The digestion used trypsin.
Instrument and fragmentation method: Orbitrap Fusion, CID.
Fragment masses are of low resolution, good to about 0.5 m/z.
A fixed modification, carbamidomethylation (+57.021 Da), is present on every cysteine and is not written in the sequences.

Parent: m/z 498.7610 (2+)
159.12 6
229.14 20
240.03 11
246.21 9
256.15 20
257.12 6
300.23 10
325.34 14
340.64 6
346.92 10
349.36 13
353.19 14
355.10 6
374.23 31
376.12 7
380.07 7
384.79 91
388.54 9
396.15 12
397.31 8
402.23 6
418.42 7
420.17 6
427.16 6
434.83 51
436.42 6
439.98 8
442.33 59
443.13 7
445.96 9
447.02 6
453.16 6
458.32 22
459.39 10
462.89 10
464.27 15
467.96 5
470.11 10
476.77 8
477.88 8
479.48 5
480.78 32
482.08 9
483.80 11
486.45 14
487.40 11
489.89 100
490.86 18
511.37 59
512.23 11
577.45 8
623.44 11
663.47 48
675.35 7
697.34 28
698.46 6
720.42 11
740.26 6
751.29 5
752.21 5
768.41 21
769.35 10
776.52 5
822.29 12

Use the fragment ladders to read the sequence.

Charge 2+ and m/z 498.7610 put the neutral mass of the precursor at 995.507 Da.

Series: y; read from: C-terminus; start: water plus a proton (19.018):
y2 246.21: +227.19 = possibly A + R, or K/Q + V, or L/I + N (order not shown)
y3 374.23: +128.02 = K/Q
y4 511.37: +137.14 = H
y5 697.34: +185.97 = W
y6 768.41: +71.07 = A
Intact peptide (MH+) less the final y ion: 228.10 = possibly D + L/I, or E + V, or M + P, or N + N (order not shown)

b-ion series, N-terminus onward, starting at 1.007 (a proton):
b2 229.14: +228.13 = possibly D + L/I, or E + V, or M + P, or N + N (order not shown)
b3 300.23: +71.09 = A
b5 623.44: +323.21 = possibly C(+57.02) + Y, or H + W (order not shown)
b7 822.29: +198.85 = possibly A + K/Q (order not shown)
What is left from the last b ion to MH+ less water: 156.21 = R

Between the cleavages of b 822.29 and y 246.21, by the precursor mass: 70.98 = A

These singly charged ions give only part of the sequence: (228.13 Da)AWH(K/Q)AR.

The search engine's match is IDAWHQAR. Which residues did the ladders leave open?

228.13: ID, 228.111 by calculation
Calculated mass 995.494 Da; observed 995.507 Da.

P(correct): 99%
Peaks accounted for:
159.12  immonium W
229.14  b2
246.21  y2
256.15  y4++
300.23  b3
349.36  y5++
374.23  y3
384.79  y6++
442.33  y7++
489.89  precursor-H2O++
511.37  y4
512.23  y4 iso1
623.44  b5
697.34  y5
698.46  y5 iso1
768.41  y6
769.35  y6 iso1
822.29  b7